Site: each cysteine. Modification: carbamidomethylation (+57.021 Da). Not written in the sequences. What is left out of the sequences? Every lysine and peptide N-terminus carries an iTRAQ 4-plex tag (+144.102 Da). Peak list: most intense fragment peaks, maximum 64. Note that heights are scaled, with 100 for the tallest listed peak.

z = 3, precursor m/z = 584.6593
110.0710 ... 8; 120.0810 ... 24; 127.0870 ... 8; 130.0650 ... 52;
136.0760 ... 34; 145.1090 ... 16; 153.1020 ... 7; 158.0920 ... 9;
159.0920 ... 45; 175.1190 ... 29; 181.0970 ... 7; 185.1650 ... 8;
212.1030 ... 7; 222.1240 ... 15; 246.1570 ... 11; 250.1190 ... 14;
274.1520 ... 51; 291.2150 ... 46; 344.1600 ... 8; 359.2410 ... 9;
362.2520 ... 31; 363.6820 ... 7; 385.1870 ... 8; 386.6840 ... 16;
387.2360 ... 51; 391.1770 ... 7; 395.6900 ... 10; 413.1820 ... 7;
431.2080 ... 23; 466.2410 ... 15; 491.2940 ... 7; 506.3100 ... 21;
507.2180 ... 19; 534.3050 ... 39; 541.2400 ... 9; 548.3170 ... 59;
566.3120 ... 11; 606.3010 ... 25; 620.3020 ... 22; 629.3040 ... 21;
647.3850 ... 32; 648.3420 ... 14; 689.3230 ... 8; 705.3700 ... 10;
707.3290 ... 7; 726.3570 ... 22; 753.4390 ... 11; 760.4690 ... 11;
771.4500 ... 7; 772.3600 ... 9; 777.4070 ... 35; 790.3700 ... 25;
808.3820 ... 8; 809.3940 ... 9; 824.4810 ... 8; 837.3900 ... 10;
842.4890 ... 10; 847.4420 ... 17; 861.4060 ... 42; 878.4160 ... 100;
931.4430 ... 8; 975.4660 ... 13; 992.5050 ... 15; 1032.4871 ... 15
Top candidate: CMALSTAILVGEAK (0.99)
Formula: C70[13C]6H134N18[15N]2O22S2; Cleavages seen: 10 of 13; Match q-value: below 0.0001; Organism: Mus musculus; Precursor neutral mass: 1750.956 Da; Order not shown by the fragments: C1-A3, A7-I8
Peak identities:
mz,ion
291.2150,y1
362.2520,y2
491.2940,y3
548.3170,y4
647.3850,y5
760.4690,y6
507.2180,b3
620.3020,b4
707.3290,b5
808.3820,b6
992.5050,b8
689.3230,b5-H2O
790.3700,b6-H2O
861.4060,b7-H2O
145.1090,whole tag

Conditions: Sample from Mus musculus. Sample details: material: sperm; itraq mix: Cmtm4 knockout and wild type. The sample was digested using trypsin. Instrument of acquisition: Q Exactive.